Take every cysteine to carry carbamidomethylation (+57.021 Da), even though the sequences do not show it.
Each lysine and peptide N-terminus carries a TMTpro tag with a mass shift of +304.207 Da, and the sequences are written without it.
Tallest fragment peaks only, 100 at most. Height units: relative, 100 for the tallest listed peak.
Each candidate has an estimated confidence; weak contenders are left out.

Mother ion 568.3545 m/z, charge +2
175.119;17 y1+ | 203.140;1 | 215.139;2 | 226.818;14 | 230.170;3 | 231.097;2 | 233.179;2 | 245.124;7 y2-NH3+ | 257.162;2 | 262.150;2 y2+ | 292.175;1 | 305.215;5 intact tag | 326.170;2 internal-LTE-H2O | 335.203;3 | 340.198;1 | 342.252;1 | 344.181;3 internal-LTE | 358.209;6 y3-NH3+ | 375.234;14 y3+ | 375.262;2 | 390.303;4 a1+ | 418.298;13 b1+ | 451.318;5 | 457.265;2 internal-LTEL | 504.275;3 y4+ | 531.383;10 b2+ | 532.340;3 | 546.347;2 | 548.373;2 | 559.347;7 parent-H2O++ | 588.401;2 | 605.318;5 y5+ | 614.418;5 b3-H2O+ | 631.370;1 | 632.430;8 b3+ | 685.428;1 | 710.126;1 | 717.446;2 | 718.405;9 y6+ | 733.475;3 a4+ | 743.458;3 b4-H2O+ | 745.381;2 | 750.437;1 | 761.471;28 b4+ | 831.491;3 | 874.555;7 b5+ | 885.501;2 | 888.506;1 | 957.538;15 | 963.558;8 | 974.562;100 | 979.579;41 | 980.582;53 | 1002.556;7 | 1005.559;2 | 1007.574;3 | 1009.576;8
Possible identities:
1) LLTELSR	98%
PTMs: only the fixed ones
Molecular formula: C44[13C]7H91N11[15N]2O15
Calculated mass: 1134.6933 Da
Precursor error: +1.0 ppm
Share of listed intensity explained: 35%
Bonds covered: 6 of 6
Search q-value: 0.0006
Precursor neutral mass: 1134.694 Da
Residues whose order the peaks leave open: none

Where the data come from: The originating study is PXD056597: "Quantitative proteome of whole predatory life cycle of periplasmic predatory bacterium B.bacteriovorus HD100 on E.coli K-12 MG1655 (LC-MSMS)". Origin (species): Bdellovibrio bacteriovorus HD100. Conditions of this sample: strain: HD100 and K-12 MG1655; material: cell pellet; genotype: wild type; medium: Ca/HEPES buffer. Peptides were produced with trypsin as the protease. Recorded on Orbitrap Fusion Lumos.